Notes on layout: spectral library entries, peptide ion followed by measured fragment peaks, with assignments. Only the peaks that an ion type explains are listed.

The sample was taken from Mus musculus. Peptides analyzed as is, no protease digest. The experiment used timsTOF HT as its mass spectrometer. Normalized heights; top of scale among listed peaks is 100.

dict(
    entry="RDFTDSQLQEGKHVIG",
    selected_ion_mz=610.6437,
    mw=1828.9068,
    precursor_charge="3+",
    MZ=[361.206, 361.661, 416.684, 422.251, 425.253, 425.691, 425.723, 482.229, 490.781, 492.256, 520.252, 598.328, 604.970, 635.280, 704.300, 721.400, 722.309, 739.410, 762.863, 763.360, 771.869, 821.402, 822.375, 849.454, 850.370, 850.438, 867.466, 963.452, 980.543],
    abundance=[6, 7, 6, 8, 7, 7, 6, 6, 12, 8, 11, 9, 14, 100, 20, 9, 28, 14, 45, 66, 45, 37, 8, 9, 100, 18, 22, 15, 8],
    label=["y7-H2O(2+)", "b6(2+)", "b7-H2O(2+)", "int(GKHV)", "y4", "b7(2+)", "y8-NH3(2+)", "b8(2+)", "y9(2+)", "a4", "b4", "y11(2+)", "prec-NH3(3+)", "b5", "b6-H2O", "y7-H2O", "b6", "y7", "b13-H2O(2+)", "b13-NH3(2+)", "b13(2+)", "b14(2+)", "a7", "y8-H2O", "b7", "y8-NH3", "y8", "b8", "y9"]
)
Confidence: 99%

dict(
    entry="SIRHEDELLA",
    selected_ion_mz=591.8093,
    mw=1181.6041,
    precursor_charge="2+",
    MZ=[201.125, 369.678, 382.138, 425.196, 425.686, 434.201, 481.737, 490.742, 491.754, 494.285, 538.277, 547.284, 623.329, 738.351, 826.382, 839.404, 850.363, 867.397, 952.489, 962.470, 980.477, 982.499],
    abundance=[2, 20, 3, 6, 3, 97, 8, 100, 4, 5, 4, 27, 7, 16, 2, 6, 3, 65, 8, 2, 50, 5],
    label=["b2", "b6(2+)", "int(HED)", "b7-H2O(2+)", "b7-NH3(2+)", "b7(2+)", "b8-H2O(2+)", "b8(2+)", "y8(2+)", "b4", "b9-H2O(2+)", "b9(2+)", "b5", "b6", "y7", "a7", "b7-NH3", "b7", "a8", "b8-H2O", "b8", "y8"]
)
Confidence: 99%

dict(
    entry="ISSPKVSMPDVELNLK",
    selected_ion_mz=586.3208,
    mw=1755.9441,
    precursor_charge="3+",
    MZ=[325.221, 350.208, 464.262, 487.320, 595.340, 598.357, 612.372, 616.366, 686.880, 687.382, 699.397, 715.435, 735.402, 735.908, 778.922, 812.442, 813.438, 822.439, 830.448, 909.510, 927.515],
    abundance=[5, 3, 100, 5, 3, 4, 6, 19, 3, 4, 7, 31, 13, 14, 30, 9, 16, 41, 38, 4, 50],
    label=["int(PKV)", "b7(2+)", "y8(2+)", "y4", "b6-NH3", "y5-H2O", "b6", "y5", "y12(2+)", "y12(2+) 13C", "b7", "y6", "y13(2+)", "y13(2+) 13C", "y14(2+)", "b8-H2O", "y7-NH3", "y15(2+)", "b8", "y8-H2O", "y8"]
)
Confidence: 99%

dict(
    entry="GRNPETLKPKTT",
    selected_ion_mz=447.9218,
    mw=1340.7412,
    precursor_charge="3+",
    MZ=[221.110, 277.640, 300.182, 319.647, 327.202, 328.170, 335.217, 354.250, 428.253, 446.261, 455.297, 497.280, 498.783, 526.270, 554.267, 574.357, 627.317, 637.304, 655.315, 740.404, 750.387, 768.400, 788.502, 896.505],
    abundance=[12, 8, 14, 16, 25, 100, 10, 10, 11, 73, 11, 10, 8, 30, 86, 27, 23, 24, 35, 48, 8, 22, 7, 8],
    label=["y2", "b5(2+)", "a3", "b6-NH3(2+)", "int(PKT)", "b3", "y6-H2O(2+)", "int(KPK)", "y4-H2O", "y4", "int(KPKT)", "b9(2+)", "y9-H2O(2+)", "a5", "b5", "y5", "a6", "b6-H2O", "b6", "a7", "b7-H2O", "b7", "y7", "b8"]
)
Confidence: 99%

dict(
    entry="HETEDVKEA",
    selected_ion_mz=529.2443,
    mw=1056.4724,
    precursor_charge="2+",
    MZ=[201.088, 249.096, 258.144, 267.106, 347.192, 350.142, 368.152, 420.199, 446.265, 475.713, 476.216, 484.721, 497.198, 520.236, 520.727, 561.286, 594.213, 612.227, 683.300, 690.325, 693.282, 711.296, 791.377, 839.394, 902.402, 920.426],
    abundance=[5, 7, 3, 28, 35, 5, 3, 12, 29, 19, 20, 82, 16, 16, 5, 4, 11, 90, 34, 6, 11, 100, 10, 4, 5, 12],
    label=["y2-H2O", "b2-H2O", "int(KE)", "b2", "y3", "b3-H2O", "b3", "b7(2+)", "y4", "b8-H2O(2+)", "b8-NH3(2+)", "b8(2+)", "b4", "prec-H2O(2+)", "prec-NH3(2+)", "y5", "b5-H2O", "b5", "a6", "y6", "b6-H2O", "b6", "y7", "b7", "y8-H2O", "y8"]
)
Confidence: 99%